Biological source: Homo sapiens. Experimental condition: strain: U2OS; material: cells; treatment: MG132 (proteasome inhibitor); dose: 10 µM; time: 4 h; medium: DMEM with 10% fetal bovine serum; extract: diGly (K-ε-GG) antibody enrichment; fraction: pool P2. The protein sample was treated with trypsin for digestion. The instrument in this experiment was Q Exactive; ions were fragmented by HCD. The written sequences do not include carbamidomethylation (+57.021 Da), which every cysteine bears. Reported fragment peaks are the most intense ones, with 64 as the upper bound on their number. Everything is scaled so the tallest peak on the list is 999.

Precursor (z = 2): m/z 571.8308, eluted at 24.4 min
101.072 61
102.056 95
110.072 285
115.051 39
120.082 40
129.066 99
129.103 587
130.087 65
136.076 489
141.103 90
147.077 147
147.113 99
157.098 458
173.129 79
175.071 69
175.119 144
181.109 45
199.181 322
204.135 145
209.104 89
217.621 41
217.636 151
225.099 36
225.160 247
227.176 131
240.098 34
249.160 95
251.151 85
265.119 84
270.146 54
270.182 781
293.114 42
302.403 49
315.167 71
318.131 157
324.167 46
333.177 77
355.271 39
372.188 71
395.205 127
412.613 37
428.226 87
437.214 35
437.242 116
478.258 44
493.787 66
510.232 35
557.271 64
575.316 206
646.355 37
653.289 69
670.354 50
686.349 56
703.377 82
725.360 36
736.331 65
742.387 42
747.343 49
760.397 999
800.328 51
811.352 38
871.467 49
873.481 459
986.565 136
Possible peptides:
1. GVLLGQK(+114.04)EGK (0.99)
Calculated mass: 1141.6455 Da
Share of listed intensity explained: 60%
Cleavages seen: 8 of 9
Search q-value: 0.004
Source protein: Superkiller complex protein 3 (SKIC3, Q6PGP7)
Protein positions: 741-750
Species: Homo sapiens
Specificity: one end was not made by the enzyme
Order not fixed by the main ion series: G1-V2
Explained peaks:
101.072 61 imm. Q
102.056 95 imm. E
110.072 285 none
115.051 39 none
120.082 40 none
129.066 99 none
129.103 587 a2
130.087 65 y1-NH3
136.076 489 none
141.103 90 none
147.077 147 none
147.113 99 y1
157.098 458 b2
173.129 79 none
175.071 69 none
175.119 144 none
181.109 45 none
199.181 322 LL-CO internal
204.135 145 y2
209.104 89 none
217.621 41 none
217.636 151 none
225.099 36 none
225.160 247 none
227.176 131 LL internal
240.098 34 none
249.160 95 none
251.151 85 none
265.119 84 none
270.146 54 none
270.182 781 b3
293.114 42 none
302.403 49 none
315.167 71 y3-H2O
318.131 157 none
324.167 46 none
333.177 77 y3
355.271 39 none
372.188 71 y6-NH3^2
395.205 127 none
412.613 37 none
428.226 87 GQK(+114.04) internal
437.214 35 none
437.242 116 y7^2
478.258 44 none
493.787 66 y8^2
510.232 35 none
557.271 64 GQK(+114.04)E internal
575.316 206 y4
646.355 37 none
653.289 69 none
670.354 50 none
686.349 56 y5-NH3
703.377 82 y5
725.360 36 none
736.331 65 none
742.387 42 y6-H2O
747.343 49 none
760.397 999 y6
800.328 51 none
811.352 38 none
871.467 49 none
873.481 459 y7
986.565 136 y8